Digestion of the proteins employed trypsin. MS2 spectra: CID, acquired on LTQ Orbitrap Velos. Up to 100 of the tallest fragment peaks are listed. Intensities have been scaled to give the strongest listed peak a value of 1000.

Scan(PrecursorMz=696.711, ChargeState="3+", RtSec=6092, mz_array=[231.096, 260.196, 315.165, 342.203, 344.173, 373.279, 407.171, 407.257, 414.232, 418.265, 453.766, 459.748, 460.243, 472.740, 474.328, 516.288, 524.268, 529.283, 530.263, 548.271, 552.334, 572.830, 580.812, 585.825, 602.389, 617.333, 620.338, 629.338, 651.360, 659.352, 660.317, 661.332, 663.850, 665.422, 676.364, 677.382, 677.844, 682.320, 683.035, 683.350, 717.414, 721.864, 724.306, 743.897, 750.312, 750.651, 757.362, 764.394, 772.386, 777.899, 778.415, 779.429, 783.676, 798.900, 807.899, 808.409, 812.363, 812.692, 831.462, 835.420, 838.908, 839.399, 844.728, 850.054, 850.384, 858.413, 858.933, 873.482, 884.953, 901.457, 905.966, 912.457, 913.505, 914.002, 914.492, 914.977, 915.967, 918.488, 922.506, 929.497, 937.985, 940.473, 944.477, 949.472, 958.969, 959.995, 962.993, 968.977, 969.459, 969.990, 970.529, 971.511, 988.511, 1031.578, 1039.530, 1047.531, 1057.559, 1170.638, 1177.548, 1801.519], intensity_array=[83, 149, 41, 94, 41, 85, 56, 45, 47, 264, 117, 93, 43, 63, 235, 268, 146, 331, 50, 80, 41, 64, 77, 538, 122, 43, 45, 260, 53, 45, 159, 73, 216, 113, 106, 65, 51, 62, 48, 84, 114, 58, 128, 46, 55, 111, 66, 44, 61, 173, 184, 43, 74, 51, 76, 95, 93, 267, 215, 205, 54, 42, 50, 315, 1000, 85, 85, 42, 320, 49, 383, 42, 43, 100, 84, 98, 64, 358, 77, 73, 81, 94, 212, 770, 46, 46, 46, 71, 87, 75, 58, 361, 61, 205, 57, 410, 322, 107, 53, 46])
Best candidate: MLVDSIGDIIISNDGATILK
Match probability: 0.99
Modified residues: none | Formula: C91H158N22O31S | Intensity explained: 23% | Bonds covered: 11 of 19 | Observed mass: 2087.111 Da | Residues the ladder does not order: M1-L2, V3-I6, G7-I9, G15-A16, L19-K20
Peak annotations: y9 = 918.488, b10 = 1057.559, y10^2+ = 516.288, y4 = 474.328, y8 = 831.462, b9 = 944.477, y10 = 1031.578, y2 = 260.196, y6 = 602.389, y7 = 717.414, b11 = 1170.638, y18-17^2+ = 914.002, int(DII) = 342.203, y9^2+ = 459.748, y3 = 373.279, y18^2+ = 922.506, y11^2+ = 572.830, y19-17^2+ = 970.529, y9-17 = 901.457, b6 = 659.352, y18-18^2+ = 913.505, int(ISN) = 315.165